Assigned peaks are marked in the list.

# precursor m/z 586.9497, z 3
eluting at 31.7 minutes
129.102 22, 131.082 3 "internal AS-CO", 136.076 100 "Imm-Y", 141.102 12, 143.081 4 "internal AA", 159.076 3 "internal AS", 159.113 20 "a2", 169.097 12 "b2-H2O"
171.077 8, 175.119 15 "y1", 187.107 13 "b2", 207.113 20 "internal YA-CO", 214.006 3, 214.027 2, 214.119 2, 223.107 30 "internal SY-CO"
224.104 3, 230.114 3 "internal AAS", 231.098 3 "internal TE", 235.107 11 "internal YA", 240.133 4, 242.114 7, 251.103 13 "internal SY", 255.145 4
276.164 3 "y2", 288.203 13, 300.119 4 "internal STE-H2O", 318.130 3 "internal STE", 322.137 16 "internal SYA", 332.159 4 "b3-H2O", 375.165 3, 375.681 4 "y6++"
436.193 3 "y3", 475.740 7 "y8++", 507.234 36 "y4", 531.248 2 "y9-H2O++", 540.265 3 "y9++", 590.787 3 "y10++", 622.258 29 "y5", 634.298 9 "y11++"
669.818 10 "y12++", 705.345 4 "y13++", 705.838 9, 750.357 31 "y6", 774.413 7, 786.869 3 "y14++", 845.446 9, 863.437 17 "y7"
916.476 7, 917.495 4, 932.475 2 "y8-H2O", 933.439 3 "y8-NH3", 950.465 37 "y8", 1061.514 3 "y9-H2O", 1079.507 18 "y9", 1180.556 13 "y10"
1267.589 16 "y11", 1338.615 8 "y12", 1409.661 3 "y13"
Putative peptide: VSYAASTESLKDAC(cam)TR (high)
Mods: carbamidomethylation on C14 | Precursor mass error: +1.1 ppm | Matched intensity: 82% | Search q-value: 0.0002 | Protein: aspartate transaminase (SAMN04488557_0821, A0A1I7MZB9) | Order not fixed by the main ion series: V1-S2

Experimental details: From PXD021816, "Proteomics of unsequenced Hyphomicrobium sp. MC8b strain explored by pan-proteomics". Source organism: Hyphomicrobium sp. MC8b. Conditions of this sample: strain: MC8b; material: cells; medium: mineral minimal medium; time: exponential phase; genome: PRJEB40967. Cleaved with trypsin. Spectra were acquired on Q Exactive HF.